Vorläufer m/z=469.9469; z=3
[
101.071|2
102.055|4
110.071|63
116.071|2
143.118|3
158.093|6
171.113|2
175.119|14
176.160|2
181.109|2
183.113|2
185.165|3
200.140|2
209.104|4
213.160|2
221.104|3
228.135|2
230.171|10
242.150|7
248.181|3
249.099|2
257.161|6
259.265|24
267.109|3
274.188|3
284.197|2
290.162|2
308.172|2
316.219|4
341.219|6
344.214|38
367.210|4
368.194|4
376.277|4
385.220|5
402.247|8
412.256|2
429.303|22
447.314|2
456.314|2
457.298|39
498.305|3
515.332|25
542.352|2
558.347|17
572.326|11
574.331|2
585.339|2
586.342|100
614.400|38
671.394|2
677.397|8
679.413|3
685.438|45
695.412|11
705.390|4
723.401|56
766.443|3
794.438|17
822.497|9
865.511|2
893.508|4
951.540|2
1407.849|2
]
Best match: (tmt)-NIEHAVIQVR (0.99)
Modifications: a TMT 6/10/11-plex tag on the N-terminus
Elemental formula: C59[13C]4H107N18[15N]O17
Matched intensity: 86%
Bond coverage: 9 of 9
Source protein: ATP-dependent RNA helicase DbpA (dbpA, P42305)
Protein positions: 214-223
Assigned peaks:
586.342 → b3
110.071 → imm. H
723.401 → b4
685.438 → y6
457.298 → b2
614.400 → y5
344.214 → b1
515.332 → y4
429.303 → a2
558.347 → a3
794.438 → b5
175.119 → y1
230.171 → tag ion
822.497 → y7
402.247 → y3
242.150 → internal-IQ
257.161 → y2-NH3
341.219 → internal-VIQ
158.093 → y1-NH3
385.220 → y3-NH3
893.508 → b6
102.055 → imm. E
316.219 → a1
209.104 → internal-HA
705.390 → b4-H2O
274.188 → y2
766.443 → a5
498.305 → y4-NH3
143.118 → internal-AV-CO
267.109 → internal-EH
185.165 → internal-VI-CO
951.540 → y8
412.256 → internal-AVIQ
249.099 → internal-EH-H2O
181.109 → internal-HA-CO
171.113 → internal-AV
200.140 → internal-QV-CO
284.197 → internal-AVI
865.511 → a6
213.160 → internal-VI
228.135 → internal-QV
308.172 → internal-HAV
101.071 → imm. Q

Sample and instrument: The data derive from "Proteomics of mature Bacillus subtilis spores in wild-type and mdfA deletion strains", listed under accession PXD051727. The sample originates from Bacillus subtilis PY79. The sample was digested using trypsin. Note that the instrument was Orbitrap Fusion.